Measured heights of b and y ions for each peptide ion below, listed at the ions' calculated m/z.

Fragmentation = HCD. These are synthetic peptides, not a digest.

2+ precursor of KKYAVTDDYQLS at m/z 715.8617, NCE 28
peak 106.050 I=4 "y1"; peak 219.134 I=38 "y2"; peak 257.197 I=7 "b2"; peak 347.193 I=8 "y3"; peak 420.261 I=8 "b3"
peak 461.237 I=9 "b8^2"; peak 491.298 I=12 "b4"; peak 510.256 I=3 "y4"; peak 542.769 I=13 "b9^2"; peak 590.366 I=35 "b5"
peak 606.798 I=100 "b10^2"; peak 663.340 I=73 "b11^2"; peak 691.414 I=11 "b6"; peak 806.441 I=11 "b7"; peak 841.357 I=4 "y7"
peak 921.468 I=21 "b8"; peak 1084.531 I=27 "b9"; peak 1212.589 I=43 "b10"

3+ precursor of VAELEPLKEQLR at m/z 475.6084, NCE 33
peak 171.113 I=33 "b2"; peak 175.119 I=9 "y1"; peak 288.203 I=3 "y2"; peak 300.155 I=5 "b3"; peak 337.203 I=6 "y5^2"
peak 393.745 I=5 "y6^2"; peak 416.262 I=9 "y3"; peak 442.272 I=100 "y7^2"; peak 506.793 I=9 "y8^2"; peak 545.304 I=21 "y4"
peak 563.335 I=16 "y9^2"; peak 627.856 I=30 "y10^2"; peak 663.375 I=53 "y11^2"; peak 673.399 I=22 "y5"; peak 786.483 I=8 "y6"
peak 883.536 I=66 "y7"; peak 1012.579 I=9 "y8"; peak 1125.663 I=3 "y9"

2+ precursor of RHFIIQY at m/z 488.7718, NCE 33
peak 182.081 I=26 "y1"; peak 277.664 I=20 "b4^2"; peak 294.167 I=11 "b2"; peak 310.140 I=9 "y2"; peak 334.206 I=7 "b5^2"
peak 398.235 I=6 "b6^2"; peak 423.224 I=3 "y3"; peak 441.236 I=40 "b3"; peak 554.320 I=100 "b4"; peak 667.404 I=73 "b5"
peak 795.462 I=16 "b6"

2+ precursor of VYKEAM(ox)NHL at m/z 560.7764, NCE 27
peak 132.102 I=3 "y1"; peak 263.139 I=24 "b2"; peak 269.161 I=9 "y2"; peak 383.204 I=5 "y3"; peak 391.234 I=5 "b3"
peak 429.711 I=100 "y7^2"; peak 495.229 I=29 "b8^2"; peak 511.242 I=68 "y8^2"; peak 520.277 I=20 "b4"; peak 530.239 I=9 "y4"
peak 591.314 I=4 "b5"; peak 601.276 I=25 "y5"; peak 730.319 I=72 "y6"; peak 852.392 I=8 "b7"; peak 858.414 I=80 "y7"
peak 1021.477 I=9 "y8"